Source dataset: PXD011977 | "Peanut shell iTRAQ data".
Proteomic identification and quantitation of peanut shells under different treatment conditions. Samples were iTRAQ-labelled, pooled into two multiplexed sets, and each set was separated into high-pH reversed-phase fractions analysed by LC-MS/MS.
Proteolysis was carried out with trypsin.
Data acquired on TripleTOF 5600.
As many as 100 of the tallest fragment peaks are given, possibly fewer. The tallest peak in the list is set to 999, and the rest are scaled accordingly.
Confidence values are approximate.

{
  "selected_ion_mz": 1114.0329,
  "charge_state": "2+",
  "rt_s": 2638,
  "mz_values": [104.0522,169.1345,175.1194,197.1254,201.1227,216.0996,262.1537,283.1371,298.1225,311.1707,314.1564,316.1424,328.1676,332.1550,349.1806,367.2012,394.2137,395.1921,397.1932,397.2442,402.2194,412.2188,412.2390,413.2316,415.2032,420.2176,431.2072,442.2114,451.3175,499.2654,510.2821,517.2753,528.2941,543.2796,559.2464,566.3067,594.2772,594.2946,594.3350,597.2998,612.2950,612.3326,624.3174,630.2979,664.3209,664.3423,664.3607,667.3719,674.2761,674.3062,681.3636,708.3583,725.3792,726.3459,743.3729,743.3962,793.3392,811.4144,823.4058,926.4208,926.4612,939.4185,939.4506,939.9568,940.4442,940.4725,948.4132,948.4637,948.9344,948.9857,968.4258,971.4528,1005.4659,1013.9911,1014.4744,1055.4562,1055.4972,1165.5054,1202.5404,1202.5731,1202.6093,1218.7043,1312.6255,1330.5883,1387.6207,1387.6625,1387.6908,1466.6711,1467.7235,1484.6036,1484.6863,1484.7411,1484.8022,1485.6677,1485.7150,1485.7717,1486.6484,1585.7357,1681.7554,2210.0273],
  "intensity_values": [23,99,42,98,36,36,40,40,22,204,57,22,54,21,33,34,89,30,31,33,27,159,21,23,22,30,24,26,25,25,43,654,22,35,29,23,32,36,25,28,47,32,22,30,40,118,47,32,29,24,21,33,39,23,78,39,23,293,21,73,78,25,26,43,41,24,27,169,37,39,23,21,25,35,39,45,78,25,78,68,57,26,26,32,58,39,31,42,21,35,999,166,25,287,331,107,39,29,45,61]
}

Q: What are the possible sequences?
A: {"ISMPVNTPGQFEDFFPASSR": 0.99}

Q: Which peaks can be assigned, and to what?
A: imm(M) = 104.0522 | y1+ = 175.1194 | b2+ = 201.1227 | internal-NT = 216.0996 | y2+ = 262.1537 | internal-PVN = 311.1707 | b3-H2O+ = 314.1564 | internal-MPV = 328.1676 | y3-NH3+ = 332.1550 | y3+ = 349.1806 | internal-PVNT = 412.2188 | internal-SMPV = 415.2032 | y4+ = 420.2176 | internal-MPVN = 442.2114 | y5-H2O+ = 499.2654 | b5-H2O+ = 510.2821 | y5+ = 517.2753 | b5+ = 528.2941 | b6-H2O+ = 624.3174 | y6+ = 664.3423 | internal-PGQFED = 674.2761 | b7-H2O+ = 725.3792 | b7-NH3+ = 726.3459 | b7+ = 743.3729 | y7+ = 811.4144 | b8-NH3+ = 823.4058 | y8+ = 926.4208 | y17-H2O++ = 939.4506 | y17-H2O++ 13C = 939.9568 | y17++ = 948.4637 | y18-NH3++ = 1005.4659 | y9+ = 1055.4972 | y10+ = 1202.5404 | y11+ = 1330.5883 | y12+ = 1387.6207 | y13-H2O+ = 1466.6711 | y13+ = 1484.6863 | y14+ = 1585.7357 | y15-H2O+ = 1681.7554

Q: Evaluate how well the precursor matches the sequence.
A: Calculated m/z: 1114.0281; error: +4.4 ppm.

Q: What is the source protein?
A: Allergen Ara h 1, clone P17 (P43237), residues 282 to 301; the same sequence is also encoded elsewhere (other genes: 4).